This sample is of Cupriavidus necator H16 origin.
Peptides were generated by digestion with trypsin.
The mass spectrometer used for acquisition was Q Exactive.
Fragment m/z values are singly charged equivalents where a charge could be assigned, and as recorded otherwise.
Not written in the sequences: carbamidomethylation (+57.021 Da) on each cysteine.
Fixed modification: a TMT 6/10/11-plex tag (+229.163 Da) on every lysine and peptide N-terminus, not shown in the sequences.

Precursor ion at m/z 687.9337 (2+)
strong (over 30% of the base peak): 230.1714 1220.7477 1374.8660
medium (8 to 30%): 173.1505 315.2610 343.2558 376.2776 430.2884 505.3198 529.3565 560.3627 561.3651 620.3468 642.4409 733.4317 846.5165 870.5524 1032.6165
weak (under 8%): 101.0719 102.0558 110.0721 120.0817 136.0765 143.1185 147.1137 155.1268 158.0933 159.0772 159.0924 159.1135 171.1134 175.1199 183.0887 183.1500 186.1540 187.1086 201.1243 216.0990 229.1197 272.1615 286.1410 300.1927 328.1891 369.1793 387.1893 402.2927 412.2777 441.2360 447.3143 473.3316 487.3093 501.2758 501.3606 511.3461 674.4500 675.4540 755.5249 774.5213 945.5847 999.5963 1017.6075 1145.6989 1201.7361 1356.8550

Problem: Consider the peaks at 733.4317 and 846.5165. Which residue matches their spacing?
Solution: That is a gap of 113.0848, so it matches leucine or isoleucine (L/I) (residue mass 113.0841).

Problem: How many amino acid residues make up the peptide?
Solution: Residues: 8.

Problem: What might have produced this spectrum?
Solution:
* ISVLIDEK 0.99

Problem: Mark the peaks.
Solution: 102.0558 is imm. E; 230.1714 is whole tag; 300.1927 is int. SVL; 315.2610 is a1; 343.2558 is b1; 376.2776 is y1; 402.2927 is a2; 412.2777 is b2-H2O; 430.2884 is b2; 487.3093 is y2-H2O; 501.3606 is a3; 505.3198 is y2; 511.3461 is b3-H2O; 529.3565 is b3; 620.3468 is y3; 642.4409 is b4; 733.4317 is y4; 755.5249 is b5; 846.5165 is y5; 870.5524 is b6; 945.5847 is y6; 999.5963 is b7; 1032.6165 is y7; 1374.8660 is precursor

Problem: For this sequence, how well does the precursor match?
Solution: The m/z calculates to 687.9341, so the error is -0.5 ppm.